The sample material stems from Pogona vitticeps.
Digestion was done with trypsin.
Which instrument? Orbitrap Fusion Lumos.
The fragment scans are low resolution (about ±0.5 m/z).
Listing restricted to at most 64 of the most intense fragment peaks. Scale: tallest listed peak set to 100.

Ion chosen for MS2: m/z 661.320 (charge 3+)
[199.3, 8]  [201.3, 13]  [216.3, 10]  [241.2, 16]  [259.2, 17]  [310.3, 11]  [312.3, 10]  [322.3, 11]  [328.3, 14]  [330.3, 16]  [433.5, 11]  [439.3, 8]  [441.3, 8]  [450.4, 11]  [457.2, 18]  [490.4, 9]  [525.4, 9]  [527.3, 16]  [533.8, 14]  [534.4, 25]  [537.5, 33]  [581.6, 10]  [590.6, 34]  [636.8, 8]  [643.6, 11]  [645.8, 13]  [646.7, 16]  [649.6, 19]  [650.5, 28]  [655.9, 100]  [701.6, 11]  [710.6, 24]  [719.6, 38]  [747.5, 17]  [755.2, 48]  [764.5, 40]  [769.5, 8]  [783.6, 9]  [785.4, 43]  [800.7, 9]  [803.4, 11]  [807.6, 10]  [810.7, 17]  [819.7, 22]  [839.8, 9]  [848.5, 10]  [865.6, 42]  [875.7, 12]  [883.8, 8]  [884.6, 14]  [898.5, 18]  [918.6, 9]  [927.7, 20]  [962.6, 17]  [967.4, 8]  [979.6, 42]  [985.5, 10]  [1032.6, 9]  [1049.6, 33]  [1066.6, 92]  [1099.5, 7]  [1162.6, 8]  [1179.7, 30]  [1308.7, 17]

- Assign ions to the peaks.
  1066.6 = y9; 755.2 = y13 2+; 785.4 = b7-H2O; 979.6 = y8; 865.6 = y7; 764.5 = y6; 719.6 = y12 2+; 590.6 = y10 2+; 537.5 = y4; 1049.6 = y9-NH3; 1179.7 = y10; 650.5 = y5; 710.6 = y12-H2O 2+; 819.7 = y14 2+; 927.7 = y16 2+; 457.2 = b4-NH3; 898.5 = b8-H2O; 1308.7 = y11; 962.6 = y8-NH3; 747.5 = y6-NH3; 527.3 = b5-H2O; 533.8 = y9 2+; 322.3 = y2; 433.5 = y7 2+; 803.4 = b7; 450.4 = y3; 581.6 = y10-H2O 2+; 985.5 = b9-H2O; 848.5 = y7-NH3; 216.3 = b2; 490.4 = y8 2+; 918.6 = y16-H2O 2+; 1162.6 = y10-NH3; 883.8 = y15 2+; 1099.5 = b10-H2O

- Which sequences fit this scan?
  QSEEAEELSNTNLSKFR [99%]

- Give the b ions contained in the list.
  b2 and b7.

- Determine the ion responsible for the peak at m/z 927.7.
  m/z 927.7 is assigned as y16 2+, that is, the last 16 residues (SEEAEELSNTNLSKFR), charge 2+.

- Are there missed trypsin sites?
  1; cleavage was missed after K15.

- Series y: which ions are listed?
  y2, y3, y4, y5, y6, y7, y8, y9, y10, y11, y12, y13, y14, y15 and y16.